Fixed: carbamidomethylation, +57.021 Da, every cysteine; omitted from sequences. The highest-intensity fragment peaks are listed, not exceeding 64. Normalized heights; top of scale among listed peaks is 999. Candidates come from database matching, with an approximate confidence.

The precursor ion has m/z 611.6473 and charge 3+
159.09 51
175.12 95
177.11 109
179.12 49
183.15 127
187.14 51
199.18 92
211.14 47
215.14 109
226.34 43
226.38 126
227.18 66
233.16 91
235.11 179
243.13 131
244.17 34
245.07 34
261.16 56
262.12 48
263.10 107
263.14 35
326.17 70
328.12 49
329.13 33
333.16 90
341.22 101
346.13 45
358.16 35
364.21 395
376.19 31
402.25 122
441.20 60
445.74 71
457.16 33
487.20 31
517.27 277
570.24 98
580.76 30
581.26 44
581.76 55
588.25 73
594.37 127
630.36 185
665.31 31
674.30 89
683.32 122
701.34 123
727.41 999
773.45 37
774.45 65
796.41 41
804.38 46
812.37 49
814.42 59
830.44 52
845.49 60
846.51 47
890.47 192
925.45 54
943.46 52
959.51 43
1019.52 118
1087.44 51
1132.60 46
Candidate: LEDETILEYPIDVQR, almost certain
Mods: none; Chemical formula: C81H129N19O29; Monoisotopic mass: 1831.9204 Da; Mass error: -0.2 ppm; Intensity explained: 65%; Bonds covered: 12 of 14; Protein: Unconventional myosin-Vb (MYO5B, Q9ULV0); Protein positions: 42-56; Precursor neutral mass: 1831.920 Da; Order not shown by the fragments: L1-E2, V13-Q14
Marked peaks: {"727.41": "y6+", "364.21": "y6++", "517.27": "y4+", "890.47": "y7+", "630.36": "y5+", "243.13": "b2+", "183.15": "int PI-CO", "701.34": "b6+", "402.25": "y3+", "683.32": "b6-H2O+", "1019.52": "y8+", "215.14": "a2+", "570.24": "b5-H2O+", "175.12": "y1+", "199.18": "int IL-CO", "588.25": "b5+", "445.74": "y7++", "326.17": "int PID", "227.18": "int IL", "814.42": "b7+", "925.45": "b8-H2O+", "943.46": "b8+", "328.12": "int DET-H2O", "211.14": "int PI", "1132.60": "y9+", "346.13": "int DET", "796.41": "b7-H2O+", "358.16": "b3+", "245.07": "int ED", "487.20": "b4+"}

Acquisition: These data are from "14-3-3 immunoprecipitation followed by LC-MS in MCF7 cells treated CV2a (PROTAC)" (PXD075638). The analysed material came from Homo sapiens. Recorded for this sample: strain: MCF7; material: cells; extract: pan-14-3-3 immunoprecipitation. The digesting enzyme was trypsin. Data were collected with HCD fragmentation on Orbitrap Exploris 480.